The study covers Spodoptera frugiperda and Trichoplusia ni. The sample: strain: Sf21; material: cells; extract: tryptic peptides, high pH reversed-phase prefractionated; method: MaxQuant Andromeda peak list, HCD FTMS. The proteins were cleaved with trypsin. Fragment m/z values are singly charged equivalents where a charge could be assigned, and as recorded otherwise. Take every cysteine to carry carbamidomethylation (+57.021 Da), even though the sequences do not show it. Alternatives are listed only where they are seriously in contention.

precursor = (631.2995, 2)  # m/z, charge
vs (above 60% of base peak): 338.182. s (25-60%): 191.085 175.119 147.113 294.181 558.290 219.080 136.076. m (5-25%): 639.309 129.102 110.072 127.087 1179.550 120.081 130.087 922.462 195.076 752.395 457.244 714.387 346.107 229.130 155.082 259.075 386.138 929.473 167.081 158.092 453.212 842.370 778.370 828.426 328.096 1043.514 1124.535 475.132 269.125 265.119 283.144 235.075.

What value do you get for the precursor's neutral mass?
A neutral mass of 1260.584 Da follows from (m/z − 1.00728) × 2.

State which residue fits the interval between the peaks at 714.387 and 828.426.
The spacing comes out at 114.039. That corresponds to asparagine (N), residue mass 114.043.

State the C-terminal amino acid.
Lysine, i.e. K.

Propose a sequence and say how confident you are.
  M[Oxidation]ANTNGVTYFK (confidence 99%)

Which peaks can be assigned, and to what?
immonium F 120.081 | y1-H2O 129.102 | y1-NH3 130.087 | immonium Y 136.076 | y1 147.113 | b2-CH4SO 155.082 | a2 191.085 | b2 219.080 | b3-CH4SO 269.125 | y2 294.181 | y3 457.244 | y4 558.290 | y6 714.387 | y7 828.426 | y8 929.473 | y9 1043.514

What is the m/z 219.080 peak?
The peak at m/z 219.080 comes from b2, that is, the first 2 residues (MA), charge 1+.

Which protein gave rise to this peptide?
Presequence protease, mitochondrial (SFRICE_041661, A0A2H1W6R8, Spodoptera frugiperda), residues 585 to 595; it is shared, with other genes numbering 1.